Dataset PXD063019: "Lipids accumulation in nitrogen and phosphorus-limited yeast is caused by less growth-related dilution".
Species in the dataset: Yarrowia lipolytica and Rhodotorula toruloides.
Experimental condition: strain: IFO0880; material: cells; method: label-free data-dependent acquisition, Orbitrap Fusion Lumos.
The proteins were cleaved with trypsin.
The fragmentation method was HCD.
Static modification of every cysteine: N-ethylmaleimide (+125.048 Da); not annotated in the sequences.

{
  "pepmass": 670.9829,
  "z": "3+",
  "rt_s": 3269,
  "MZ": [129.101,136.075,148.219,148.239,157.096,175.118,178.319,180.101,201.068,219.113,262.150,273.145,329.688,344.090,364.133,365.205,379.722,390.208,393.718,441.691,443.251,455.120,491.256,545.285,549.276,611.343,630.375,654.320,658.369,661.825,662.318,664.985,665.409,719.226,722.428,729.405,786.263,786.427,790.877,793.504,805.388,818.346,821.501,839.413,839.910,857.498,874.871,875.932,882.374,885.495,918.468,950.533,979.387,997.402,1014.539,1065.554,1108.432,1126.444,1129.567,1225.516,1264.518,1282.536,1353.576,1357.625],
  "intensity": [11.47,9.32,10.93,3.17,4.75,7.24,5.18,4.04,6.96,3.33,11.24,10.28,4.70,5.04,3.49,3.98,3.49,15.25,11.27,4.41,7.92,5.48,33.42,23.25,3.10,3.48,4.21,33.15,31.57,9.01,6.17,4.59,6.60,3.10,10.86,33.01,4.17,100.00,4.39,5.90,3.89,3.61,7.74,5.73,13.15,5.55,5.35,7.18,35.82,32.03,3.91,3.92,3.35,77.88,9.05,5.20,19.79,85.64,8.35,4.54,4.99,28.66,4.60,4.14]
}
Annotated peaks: 129.101 -> int. GV-28; 136.075 -> imm(Y); 157.096 -> int. GV; 175.118 -> y1; 262.150 -> y2; 273.145 -> b4^2; 329.688 -> b5^2; 344.090 -> int. DC; 365.205 -> b6^2; 390.208 -> y3; 393.718 -> b7^2; 441.691 -> y6^2; 443.251 -> b8^2; 491.256 -> y4; 545.285 -> b4; 630.375 -> a5; 654.320 -> y5; 658.369 -> b5; 664.985 -> precursor-18^3; 665.409 -> b6-64; 722.428 -> b7-64; 729.405 -> b6; 786.427 -> b7; 821.501 -> b8-64; 857.498 -> a8; 882.374 -> y6; 885.495 -> b8; 950.533 -> b9-64; 979.387 -> y7-18; 997.402 -> y7; 1014.539 -> b9; 1108.432 -> y8-18; 1126.444 -> y8; 1129.567 -> b10; 1225.516 -> y9; 1264.518 -> y10-18; 1282.536 -> y10; 1353.576 -> y11; 1357.625 -> b11
Assignment: RM(ox)LQLAGVEDCYTQSR
Confidence: 0.99
Formula: C83H135N25O29S2
Monoisotopic mass: 2009.9299 Da
Bonds covered: 12 of 15
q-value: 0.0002
Source protein: Small ribosomal subunit protein uS5 (FGENESH: predicted gene_3.548, A0A061AXW8)
Position in protein: 189-204
Organism: Rhodotorula toruloides
Measured neutral mass: 2009.927 Da